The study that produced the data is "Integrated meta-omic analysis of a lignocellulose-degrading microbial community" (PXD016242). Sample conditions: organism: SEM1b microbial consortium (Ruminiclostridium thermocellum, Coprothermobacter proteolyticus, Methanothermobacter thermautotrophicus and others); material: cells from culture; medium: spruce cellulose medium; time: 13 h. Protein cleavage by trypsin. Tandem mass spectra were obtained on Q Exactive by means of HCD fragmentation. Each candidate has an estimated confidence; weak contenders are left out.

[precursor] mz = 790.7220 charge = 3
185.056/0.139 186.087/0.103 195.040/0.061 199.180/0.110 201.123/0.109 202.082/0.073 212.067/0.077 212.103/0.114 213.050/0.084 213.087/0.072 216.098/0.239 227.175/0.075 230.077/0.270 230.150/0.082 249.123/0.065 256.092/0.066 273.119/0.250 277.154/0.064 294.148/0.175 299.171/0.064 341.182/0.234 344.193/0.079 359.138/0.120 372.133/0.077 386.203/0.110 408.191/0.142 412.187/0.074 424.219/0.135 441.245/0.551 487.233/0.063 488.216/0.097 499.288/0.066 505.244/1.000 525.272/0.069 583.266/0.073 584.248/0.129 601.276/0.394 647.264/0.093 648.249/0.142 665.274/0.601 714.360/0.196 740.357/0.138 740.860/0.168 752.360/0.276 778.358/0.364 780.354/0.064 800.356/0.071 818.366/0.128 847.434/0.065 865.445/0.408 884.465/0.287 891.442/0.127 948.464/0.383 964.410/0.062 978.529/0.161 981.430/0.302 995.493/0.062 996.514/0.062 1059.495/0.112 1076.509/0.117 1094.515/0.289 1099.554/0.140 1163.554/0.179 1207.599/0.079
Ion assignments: 186.09 is QG internal, 199.18 is LL-CO internal, 201.12 is LS internal, 202.08 is a2+, 212.07 is b2-H2O+, 212.10 is NP internal, 213.05 is b2-NH3+, 213.09 is PD internal, 216.10 is SQ internal, 227.18 is LL internal, 230.08 is b2+, 230.15 is y2-CH4SO+, 249.12 is TF internal, 273.12 is SQG internal, 277.15 is YL internal, 294.15 is y2+, 299.17 is QGL internal, 341.18 is PDK internal, 344.19 is y3-CH4SO+, 359.14 is PNM[Oxidation] internal, 372.13 is C[Carbamidomethyl]PN internal, 386.20 is LSQG internal, 408.19 is y3+, 412.19 is TFY internal, 441.25 is y4-CH4SO+, 487.23 is y4-H2O+, 488.22 is y4-NH3+, 505.24 is y4+, 525.27 is TFYL internal, 601.28 is y5-CH4SO+, 648.25 is y5-NH3+, 665.27 is y5+, 714.36 is y18+++, 740.36 is b13++, 740.86 is b13++ 13C, 752.36 is PDKTFY internal, 778.36 is y6+, 800.36 is b7-H2O+, 818.37 is b7+, 884.47 is y8-CH4SO+, 891.44 is y7+, 948.46 is y8+, 964.41 is b8-NH3+, 981.43 is b8+, 1059.50 is y9-NH3+, 1094.52 is b9+, 1099.55 is y10-CH4SO+, 1163.55 is y10+, 1207.60 is b10+
Putative peptide: DNPDKTFYLLSQGLIC[Carbamidomethyl]PNM[Oxidation]K [0.99]
Mods: carbamidomethylation on C16 and oxidation on M19
Formula: C104H164N26O33S2
Calculated monoisotopic mass: 2369.1396 Da
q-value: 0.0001
Protein: Quinolinate synthase (nadA, A3DHX9)
Protein positions: 246-265
Neutral mass: 2369.144 Da
Order not shown by the fragments: D1-N2, P3-F7, S11-Q12, M19-K20